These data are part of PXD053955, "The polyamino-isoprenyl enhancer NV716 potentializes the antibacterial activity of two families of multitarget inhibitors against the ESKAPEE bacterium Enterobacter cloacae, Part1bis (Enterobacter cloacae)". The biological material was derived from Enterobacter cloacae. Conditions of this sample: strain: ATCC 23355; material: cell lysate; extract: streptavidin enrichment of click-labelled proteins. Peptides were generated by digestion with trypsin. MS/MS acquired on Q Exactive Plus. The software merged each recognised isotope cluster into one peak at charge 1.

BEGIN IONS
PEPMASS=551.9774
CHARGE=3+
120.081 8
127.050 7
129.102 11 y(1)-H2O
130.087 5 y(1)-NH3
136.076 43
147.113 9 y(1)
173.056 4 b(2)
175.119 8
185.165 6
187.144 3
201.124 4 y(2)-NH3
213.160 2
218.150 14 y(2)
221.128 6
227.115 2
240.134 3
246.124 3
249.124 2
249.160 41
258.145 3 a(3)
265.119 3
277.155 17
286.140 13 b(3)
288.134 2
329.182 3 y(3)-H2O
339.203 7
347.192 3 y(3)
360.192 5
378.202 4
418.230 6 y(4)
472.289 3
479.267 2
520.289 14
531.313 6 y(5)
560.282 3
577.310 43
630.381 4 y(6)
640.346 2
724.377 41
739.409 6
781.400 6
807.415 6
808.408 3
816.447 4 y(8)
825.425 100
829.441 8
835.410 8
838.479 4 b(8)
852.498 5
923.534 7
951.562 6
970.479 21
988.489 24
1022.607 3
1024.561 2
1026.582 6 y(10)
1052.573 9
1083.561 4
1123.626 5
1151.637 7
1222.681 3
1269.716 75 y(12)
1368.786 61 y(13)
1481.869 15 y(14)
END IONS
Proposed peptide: GDLVSRPIGEVLAEAK
Estimated confidence: secure, 99%
Molecular formula: C72H124N20O24
Calculated monoisotopic mass: 1652.9097 Da
Precursor error: +0.4 ppm
Intensity explained: 33%
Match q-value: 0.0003
Neutral mass: 1652.910 Da
Order not shown by the fragments: G1-D2, S5-R6, P7-I8, G9-E10